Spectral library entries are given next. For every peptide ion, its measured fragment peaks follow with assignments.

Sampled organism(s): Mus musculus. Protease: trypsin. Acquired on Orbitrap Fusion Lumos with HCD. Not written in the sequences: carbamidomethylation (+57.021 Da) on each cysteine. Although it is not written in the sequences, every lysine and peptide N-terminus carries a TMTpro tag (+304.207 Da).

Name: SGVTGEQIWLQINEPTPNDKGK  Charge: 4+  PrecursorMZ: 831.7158
101.071 8 imm Q
102.055 6 imm E
159.092 65 imm W
178.255 19
178.265 30
187.071 11 int GE
214.155 7 int QI-CO
230.171 13
242.150 14 int QI
244.093 9 int NE
272.177 14 int IW-CO
288.120 10 int TGE
300.171 12 int IW
305.215 8 tag ion
315.130 6 int GEQ
344.701 14
388.289 7
416.178 9 int TGEQ
418.228 25
426.742 6
428.230 10 int QIW
451.321 17 y1
469.184 9
470.827 15 y3 2+
482.259 14
508.342 19 y2
520.343 6 a3
538.800 22
540.808 9
547.347 24
548.336 33 b3
631.840 43
633.385 17
633.888 60 y6 2+
649.386 33 b4
706.411 17 b5
724.427 7 y8-NH3 2+
724.918 13
732.438 16
732.939 100 y8 2+
766.435 16
775.442 19
788.453 15 y9-H2O 2+
797.458 11 y9 2+
835.448 29 b6
845.971 10 y10-NH3 2+
854.483 27 y10 2+
870.461 6
911.024 22 y11 2+
935.517 7 a7
962.505 7
963.508 90 b7
966.542 10 y12-NH3 2+
975.053 7 y12 2+
1016.609 8
1075.592 8
1076.592 84 b8
1080.605 13
1262.675 11 b9
1266.769 19 y6
1305.735 6
1310.750 7
1375.765 7 b10
1464.864 9 y8
Probability correct: 0.99

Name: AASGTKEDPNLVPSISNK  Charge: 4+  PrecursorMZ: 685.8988
157.097 6 int PS-CO
167.082 13 int PS-H2O
173.129 4 int SI-CO
184.108 4 int PN-CO
185.092 16 int PS
201.124 3 int SI
212.103 22 int PN
230.171 8
280.166 9 int PSI-H2O
298.177 4 int PSI
305.215 10 tag ion
325.188 10 int PNL
327.130 3 int DPN
359.029 3
361.026 4
369.566 3
376.252 8 b1
385.208 4 int PSIS
388.288 12
431.087 3
447.290 7 b2
450.923 10
451.321 20 y1
466.774 3 y6-NH3 2+
475.286 32 y6 2+
527.291 4
534.322 5 b3
553.845 3 b6-H2O 2+
558.983 3
562.351 4 int KE
562.851 22 b6 2+
564.652 3
564.987 26
565.365 21 y2
591.343 5 b4
613.375 3
626.871 4
627.372 29 b7 2+
634.388 3 y3-H2O
635.371 4 y3-NH3
651.395 4
652.396 52 y3
675.881 12 b8-H2O 2+
677.381 5 int KED
692.391 3 b5
765.481 13 y4
776.436 8
781.427 3 b10-H2O 2+
789.933 12
790.434 100 b10 2+
832.979 22
846.476 5
846.976 48 b11 2+
852.512 12 y5
882.514 5
896.511 19 b12 2+
931.553 5 y6-H2O
932.541 6 y6-NH3
948.564 4
949.566 70 y6
1208.627 4
1211.641 3
1212.642 4
1213.648 6
Probability correct: 0.99

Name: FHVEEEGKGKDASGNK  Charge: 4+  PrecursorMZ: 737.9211
110.071 10 imm H
178.261 37
210.025 17
230.170 67
232.177 25
295.175 9 b2 2+
305.215 36 tag ion
388.288 12
424.288 18 a1
451.318 18 y1
452.283 55 b1
561.348 11 a2
565.366 7 y2
589.342 36 b2
622.383 21 y3
625.381 14 y10 3+
660.416 8 a3
688.412 20 b3
692.908 15 y8 2+
705.863 28
709.418 21 y4
711.411 13 y12 3+
723.407 8
723.744 38 b11 3+
728.918 8
729.402 8
733.418 12 parent-H2O 4+
733.669 14 parent-NH3 4+
754.424 12 y13 3+
776.435 9 b13 3+
780.453 52 y5
787.449 12 y14 3+
817.454 17 b4
821.472 10
832.793 8
833.131 18 y15 3+
839.462 9
895.479 17 y6
906.502 9
907.170 23
924.174 14
929.842 16
930.180 100
937.565 9 y10 2+
940.179 12
946.499 15 b5
1005.041 15
1006.050 19
1029.043 7
1040.547 7
1075.541 18 b6
1131.129 9 y13 2+
1170.129 13
1180.660 10 y14 2+
1272.671 8
1278.669 9
1279.678 10
1281.183 10
1300.681 9
1306.193 16
1314.194 8
1314.696 78
1316.708 67
1318.714 74
Probability correct: 0.99

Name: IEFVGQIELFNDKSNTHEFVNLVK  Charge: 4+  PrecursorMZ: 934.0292
110.071 14 imm H
120.081 12 imm F
136.075 11
158.964 7
178.260 68
186.087 8 int GQ
230.170 24
232.177 7
239.114 5 int TH
243.133 9 int IE
305.215 23 tag ion
388.287 13
390.304 13 a1
397.243 21
418.298 22 b1
425.753 6
451.320 100 y1
546.330 5
547.342 29 b2
550.389 61 y2
552.367 7
610.846 9
637.384 7
663.473 26 y3
694.410 63 b3
760.486 5 y4-NH3
777.517 51 y4
793.478 43 b4
815.451 5
850.501 16 b5
851.813 7
851.975 19
852.129 7
855.467 10
861.136 13 b17 3+
876.588 18 y5
883.976 32
884.134 7
894.817 11
898.474 6
904.149 26 b18 3+
930.018 10
943.839 7
947.830 6
953.174 17 b19 3+
978.559 48 b6
986.192 7 b20 3+
1019.519 8
1023.653 16 y6
1024.205 17 b21 3+
1072.115 6
1091.638 12 b7
1127.116 7
1152.697 8 y7
1192.663 7
1200.664 6 y15 2+
1201.167 11 y15 2+ M+1
1213.668 8 b16-H2O 2+
1214.154 6 b16-NH3 2+
1220.685 16 b8
1222.676 9 b16 2+
1257.708 6
1322.224 5
1710.925 7
Probability correct: 0.99

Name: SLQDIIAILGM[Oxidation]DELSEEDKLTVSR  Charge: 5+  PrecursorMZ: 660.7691
101.071 6 imm Q
120.081 13
141.066 6
149.131 8
149.138 9
149.145 22
149.153 20
149.160 10
149.167 8
149.174 5
157.134 15
159.092 16
178.257 16
185.129 20
199.180 7
201.123 8
227.066 6
230.170 6
244.093 6
262.151 6 y2
298.213 10 int IIA
305.214 7 tag ion
317.198 9
374.712 6
385.135 7
388.289 6
392.246 31 b1
420.242 6
451.321 6
462.265 7 y4
477.337 6 a2
487.320 6 b2-H2O
498.219 7
504.331 13 y6 2+
505.331 31 b2
522.358 10
546.357 8
561.845 9 y7 2+
609.312 9
626.366 8 y8 2+
633.391 14 b3
655.673 17
675.397 11
693.371 16
709.367 11
731.066 6
734.404 28 y10 2+
748.416 100 b4
754.742 6
765.911 10
772.898 7
776.410 15
789.445 23
790.943 21 y11 2+
791.447 23 y11 2+ M+1
855.466 7 y12 2+
861.501 32 b5
902.525 8
912.977 14 y13 2+
923.480 9
964.541 6
983.007 24
1039.551 19
1061.596 25
Probability correct: 0.90

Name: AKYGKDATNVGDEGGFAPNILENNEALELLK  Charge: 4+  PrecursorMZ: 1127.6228
104.107 12
149.120 6
149.127 8
149.134 16
149.140 11
149.147 41
149.155 23
149.161 18
149.169 10
149.175 9
178.256 14
178.266 13
184.108 6 int PN-CO
212.103 28 int PN
229.093 6 int NN
230.170 17
244.093 10 int EN
297.193 8
305.215 13 tag ion
325.187 21 int PNI
346.024 6
376.251 7 b1
388.290 6
438.272 6 int PNIL
451.320 100 y1
564.404 69 y2
567.315 8 int PNILE
677.489 47 y3
705.435 9
711.746 9 b12 3+
740.953 18
788.483 17 b6 2+
792.770 24 b15 3+
797.496 11
806.531 39 y4
808.551 7 b2
832.463 6
832.799 15
841.795 9 b16 3+
842.127 23 b16 3+ M+1
865.472 20 b17 3+
865.808 42 b17 3+ M+1
879.963 6
919.615 23 y5
931.550 23 b9 2+
935.832 9 b19 3+
936.171 21 b19 3+ M+1
981.087 13 b10 2+
988.047 6
990.656 18 y6
1009.593 7 b11 2+
1067.109 23 b12 2+
1110.099 6
1119.701 6 y7
1131.630 8 b13 2+
1132.132 13 b13 2+ M+1
1188.649 13 b15 2+
1248.192 9
1262.193 23 b16 2+
1284.207 7
1289.200 7 b17-NH3 2+
1297.703 31 b17 2+
1403.750 13
1420.612 6
Probability correct: 0.90